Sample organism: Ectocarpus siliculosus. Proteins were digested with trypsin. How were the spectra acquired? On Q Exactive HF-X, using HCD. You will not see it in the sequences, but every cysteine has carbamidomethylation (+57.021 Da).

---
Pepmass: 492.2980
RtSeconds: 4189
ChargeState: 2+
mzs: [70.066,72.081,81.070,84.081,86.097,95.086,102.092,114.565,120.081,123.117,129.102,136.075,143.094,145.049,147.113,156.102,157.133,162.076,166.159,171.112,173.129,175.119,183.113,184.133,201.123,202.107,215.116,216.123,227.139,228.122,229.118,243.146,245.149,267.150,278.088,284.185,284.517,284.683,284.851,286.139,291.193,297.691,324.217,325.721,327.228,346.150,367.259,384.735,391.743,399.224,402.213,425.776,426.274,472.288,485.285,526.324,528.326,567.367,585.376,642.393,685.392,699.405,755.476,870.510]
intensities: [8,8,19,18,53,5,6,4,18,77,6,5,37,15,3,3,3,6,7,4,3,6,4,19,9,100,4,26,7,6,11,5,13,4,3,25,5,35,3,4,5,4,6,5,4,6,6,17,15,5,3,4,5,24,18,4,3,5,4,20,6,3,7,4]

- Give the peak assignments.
  70.066 (P immonium) | 86.097 (L/I immonium) | 175.119 (y1) | 201.123 (a2) | 229.118 (b2) | 284.185 (y5-H2O++) | 286.139 (internal DIG) | 399.224 (b4) | 472.288 (y4) | 585.376 (y5) | 642.393 (y6) | 755.476 (y7) | 870.510 (y8)

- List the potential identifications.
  {"LDIGLPLSR": "99%"}